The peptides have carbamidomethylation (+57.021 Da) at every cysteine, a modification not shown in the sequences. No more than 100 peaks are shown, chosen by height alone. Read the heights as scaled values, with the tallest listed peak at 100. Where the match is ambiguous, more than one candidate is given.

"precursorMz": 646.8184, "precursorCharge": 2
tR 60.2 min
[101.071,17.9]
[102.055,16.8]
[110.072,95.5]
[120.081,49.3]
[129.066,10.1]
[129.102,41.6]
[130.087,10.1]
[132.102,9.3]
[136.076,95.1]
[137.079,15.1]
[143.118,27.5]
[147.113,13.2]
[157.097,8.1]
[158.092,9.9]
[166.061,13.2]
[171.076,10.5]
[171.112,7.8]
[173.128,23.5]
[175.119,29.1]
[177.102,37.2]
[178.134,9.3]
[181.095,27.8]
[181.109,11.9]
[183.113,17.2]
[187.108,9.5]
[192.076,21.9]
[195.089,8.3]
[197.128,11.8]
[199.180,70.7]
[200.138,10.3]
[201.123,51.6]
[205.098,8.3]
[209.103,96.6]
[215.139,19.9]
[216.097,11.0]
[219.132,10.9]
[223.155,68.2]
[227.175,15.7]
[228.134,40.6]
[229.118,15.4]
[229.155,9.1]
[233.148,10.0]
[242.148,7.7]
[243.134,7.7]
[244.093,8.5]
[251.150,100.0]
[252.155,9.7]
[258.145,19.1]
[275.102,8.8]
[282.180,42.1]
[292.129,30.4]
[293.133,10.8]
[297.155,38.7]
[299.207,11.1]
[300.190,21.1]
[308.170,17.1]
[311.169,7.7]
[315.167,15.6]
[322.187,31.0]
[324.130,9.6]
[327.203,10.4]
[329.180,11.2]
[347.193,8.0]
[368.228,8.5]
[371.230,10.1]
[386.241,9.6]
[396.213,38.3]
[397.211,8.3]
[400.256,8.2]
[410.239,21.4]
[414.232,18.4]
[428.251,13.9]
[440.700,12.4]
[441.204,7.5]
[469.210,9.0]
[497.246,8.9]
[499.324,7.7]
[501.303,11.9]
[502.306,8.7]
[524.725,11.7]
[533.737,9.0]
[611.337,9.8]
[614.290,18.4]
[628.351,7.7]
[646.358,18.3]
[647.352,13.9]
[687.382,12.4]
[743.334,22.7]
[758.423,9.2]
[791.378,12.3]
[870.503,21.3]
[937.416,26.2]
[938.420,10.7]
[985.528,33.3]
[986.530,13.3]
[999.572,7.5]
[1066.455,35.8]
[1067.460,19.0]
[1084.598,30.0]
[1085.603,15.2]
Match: LIEGHEYEFR
How sure: near certain
Modifications: none
Theoretical neutral mass: 1291.6197 Da
Explained intensity: 30%
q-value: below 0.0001
Protein match: Titin isoform X1 (ttn.2, A0AC58GHF7)
Protein positions: 18151-18160
Taxon: Danio rerio
Assignments:
- 175.119: y1
- 322.187: y2
- 614.290: y4
- 743.334: y5
- 440.700: y6²⁺
- 937.416: y7
- 469.210: y7²⁺
- 1066.455: y8
- 533.737: y8²⁺
- 227.175: b2
- 158.092: y1-NH3
- 524.725: y8-H2O²⁺
- 199.180: a2
- 324.130: int EGH
- 102.055: imm E
- 110.072: imm H
- 120.081: imm F
- 136.076: imm Y
- 137.079: imm Y+i
- 441.204: y6²⁺+i
- 938.420: y7+i
- 1067.460: y8+i

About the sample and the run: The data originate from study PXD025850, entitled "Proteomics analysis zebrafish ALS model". The material is from Danio rerio. Cleavage enzyme: trypsin. Spectrometer: Q Exactive.